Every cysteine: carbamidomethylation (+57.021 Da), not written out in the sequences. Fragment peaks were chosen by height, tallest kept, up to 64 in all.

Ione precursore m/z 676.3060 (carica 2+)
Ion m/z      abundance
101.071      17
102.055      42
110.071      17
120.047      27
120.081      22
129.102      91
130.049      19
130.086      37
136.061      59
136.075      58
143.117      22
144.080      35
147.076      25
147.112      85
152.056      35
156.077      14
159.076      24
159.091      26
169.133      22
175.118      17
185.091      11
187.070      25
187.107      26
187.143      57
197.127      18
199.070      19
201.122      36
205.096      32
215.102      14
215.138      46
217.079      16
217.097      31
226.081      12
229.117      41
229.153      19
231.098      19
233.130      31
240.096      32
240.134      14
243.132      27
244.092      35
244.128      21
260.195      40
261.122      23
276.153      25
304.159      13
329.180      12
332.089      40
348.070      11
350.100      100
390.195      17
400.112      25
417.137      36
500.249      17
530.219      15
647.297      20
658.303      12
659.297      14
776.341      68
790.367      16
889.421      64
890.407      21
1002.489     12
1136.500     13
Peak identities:
147.11,y1
276.15,y2
390.20,y3
647.30,y5
776.34,y6
889.42,y7
1002.49,y8
350.10,b3
129.10,y1-H2O
130.09,y1-NH3
500.25,y4-H2O
332.09,b3-H2O
101.07,immonium Q
102.06,immonium E
Leading candidate: DSM[Oxidation]ILEEQNEK
Probability correct: 99%
Modifications: oxidation on M3
Elemental formula: C54H90N14O24S
Precursor error: +0.1 ppm
Intensity explained: 34%
Backbone bonds with an ion: 7 of 10
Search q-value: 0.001
Protein match: Septin (DASC09_056940, A0AAV5QUT5)
Location: 378-388
Neutral mass: 1350.597 Da
Order not shown by the fragments: D1-M3, E7-Q8

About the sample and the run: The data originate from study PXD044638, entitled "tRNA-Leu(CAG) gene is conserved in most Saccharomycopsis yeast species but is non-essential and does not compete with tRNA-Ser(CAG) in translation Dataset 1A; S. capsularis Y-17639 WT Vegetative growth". Sample from Saccharomycopsis capsularis. The sample: strain: NRRL Y-17639; genotype: wild type; material: cells; medium: YPD agar; time: vegetative growth, 3 days. Digestion protease: trypsin. Spectrometer: Q Exactive. The software merged each recognised isotope cluster into one peak at charge 1.